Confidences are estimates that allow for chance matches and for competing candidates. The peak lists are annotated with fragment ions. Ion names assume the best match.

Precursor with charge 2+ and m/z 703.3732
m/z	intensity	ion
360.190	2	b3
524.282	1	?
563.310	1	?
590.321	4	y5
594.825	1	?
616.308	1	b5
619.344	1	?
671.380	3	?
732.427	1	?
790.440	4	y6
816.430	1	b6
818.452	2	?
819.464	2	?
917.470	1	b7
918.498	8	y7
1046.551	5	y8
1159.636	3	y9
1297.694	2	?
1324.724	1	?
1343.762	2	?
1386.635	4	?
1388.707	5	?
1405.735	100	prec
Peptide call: M[Oxidation]VLQQK[Lactyl]TSNLR
Certainty: fairly confident
Modifications: oxidation on M1 and lactylation on K6
Chemical formula: C58H104N18O20S
Calculated monoisotopic mass: 1404.7395 Da
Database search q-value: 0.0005
Source protein: Acyl-coenzyme A synthetase ACSM1, mitochondrial (Acsm1, Q91VA0)
Residues: 319-329
Species: Mus musculus
Neutral mass: 1404.732 Da
Residues whose order the peaks leave open: M1-V2, S8-R11

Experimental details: Organism of origin: Mus musculus. Proteins were proteolysed with trypsin. Measurements were performed with timsTOF Pro as the instrument. These are deconvoluted peaks, so an ion of higher charge, the precursor included, can appear at its 1+ m/z.